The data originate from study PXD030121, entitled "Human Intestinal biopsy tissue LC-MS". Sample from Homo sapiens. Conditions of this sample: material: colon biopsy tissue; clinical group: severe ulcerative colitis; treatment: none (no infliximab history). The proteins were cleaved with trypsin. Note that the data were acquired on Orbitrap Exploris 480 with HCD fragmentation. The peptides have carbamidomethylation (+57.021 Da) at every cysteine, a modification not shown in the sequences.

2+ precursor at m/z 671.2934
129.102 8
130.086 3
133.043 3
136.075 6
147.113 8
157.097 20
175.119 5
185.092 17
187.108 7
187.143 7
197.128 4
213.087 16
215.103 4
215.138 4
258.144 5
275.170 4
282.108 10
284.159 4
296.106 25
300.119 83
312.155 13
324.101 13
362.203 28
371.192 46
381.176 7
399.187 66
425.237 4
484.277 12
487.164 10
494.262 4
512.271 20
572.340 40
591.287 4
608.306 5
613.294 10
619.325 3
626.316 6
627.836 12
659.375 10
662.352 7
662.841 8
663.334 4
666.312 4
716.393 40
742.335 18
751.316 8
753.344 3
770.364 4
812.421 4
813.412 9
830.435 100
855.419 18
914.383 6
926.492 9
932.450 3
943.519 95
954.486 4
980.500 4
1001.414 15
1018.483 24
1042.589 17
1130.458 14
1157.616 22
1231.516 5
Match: CYYIESSYTR
Chance of being right: 90%
Elemental formula: C59H84N14O20S | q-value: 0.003 | From protein: Macrophage mannose receptor 1 (MRC1, P22897) | Taxon: Homo sapiens | Precursor neutral mass: 1340.572 Da | Specificity: one end was not made by the enzyme | Order not fixed by the main ion series: C1-Y2, S6-T9
Fragment ions:
129.102 8 unassigned
130.086 3 unassigned
133.043 3 a1+
136.075 6 imm. Y
147.113 8 unassigned
157.097 20 unassigned
175.119 5 y1+
185.092 17 unassigned
187.108 7 unassigned
187.143 7 unassigned
197.128 4 unassigned
213.087 16 unassigned
215.103 4 unassigned
215.138 4 unassigned
258.144 5 unassigned
275.170 4 unassigned
282.108 10 unassigned
284.159 4 unassigned
296.106 25 a2+
300.119 83 unassigned
312.155 13 unassigned
324.101 13 b2+
362.203 28 unassigned
371.192 46 unassigned
381.176 7 unassigned
399.187 66 unassigned
425.237 4 unassigned
484.277 12 unassigned
487.164 10 b3+
494.262 4 unassigned
512.271 20 unassigned
572.340 40 unassigned
591.287 4 unassigned
608.306 5 unassigned
613.294 10 y5+
619.325 3 unassigned
626.316 6 unassigned
627.836 12 unassigned
659.375 10 unassigned
662.352 7 unassigned
662.841 8 unassigned
663.334 4 unassigned
666.312 4 unassigned
716.393 40 unassigned
742.335 18 y6+
751.316 8 unassigned
753.344 3 unassigned
770.364 4 unassigned
812.421 4 unassigned
813.412 9 unassigned
830.435 100 unassigned
855.419 18 y7+
914.383 6 unassigned
926.492 9 unassigned
932.450 3 unassigned
943.519 95 unassigned
954.486 4 unassigned
980.500 4 unassigned
1001.414 15 unassigned
1018.483 24 y8+
1042.589 17 unassigned
1130.458 14 unassigned
1157.616 22 unassigned
1231.516 5 unassigned